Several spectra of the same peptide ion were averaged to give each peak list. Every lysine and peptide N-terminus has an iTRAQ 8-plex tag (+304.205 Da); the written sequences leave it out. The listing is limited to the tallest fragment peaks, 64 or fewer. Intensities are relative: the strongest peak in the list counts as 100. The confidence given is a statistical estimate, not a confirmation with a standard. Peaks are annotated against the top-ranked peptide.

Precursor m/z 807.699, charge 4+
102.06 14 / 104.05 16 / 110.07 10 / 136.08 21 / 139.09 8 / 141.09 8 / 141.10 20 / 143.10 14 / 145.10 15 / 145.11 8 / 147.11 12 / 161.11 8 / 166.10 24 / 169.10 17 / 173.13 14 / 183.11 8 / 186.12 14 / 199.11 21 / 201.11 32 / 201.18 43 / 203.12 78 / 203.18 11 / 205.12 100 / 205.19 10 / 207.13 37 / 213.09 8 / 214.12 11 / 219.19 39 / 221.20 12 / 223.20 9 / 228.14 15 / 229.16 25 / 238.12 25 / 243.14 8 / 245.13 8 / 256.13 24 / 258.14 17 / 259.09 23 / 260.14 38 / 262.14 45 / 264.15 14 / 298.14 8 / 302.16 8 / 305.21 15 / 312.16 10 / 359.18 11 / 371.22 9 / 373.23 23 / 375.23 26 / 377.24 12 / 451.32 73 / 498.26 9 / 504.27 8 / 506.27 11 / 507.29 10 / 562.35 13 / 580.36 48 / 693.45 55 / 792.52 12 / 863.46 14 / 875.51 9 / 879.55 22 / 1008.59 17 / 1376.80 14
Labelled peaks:
ion	m/z
imm. E	102.06
imm. M	104.05
intact tag	305.21
y(1)	451.32
b(2)	507.29
y(2)-H2O	562.35
y(2)	580.36
y(3)	693.45
y(4)	792.52
b(5)	863.46
Candidate: AMLQDIATLTGGTVISEEIGMVLEK
Confidence in the match: very likely, 90%
Chemical formula: C127[13C]14H243N33[15N]2O45S2
Theoretical neutral mass: 3226.7654 Da

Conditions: This sample is of Escherichia coli origin. The fragments were produced by HCD.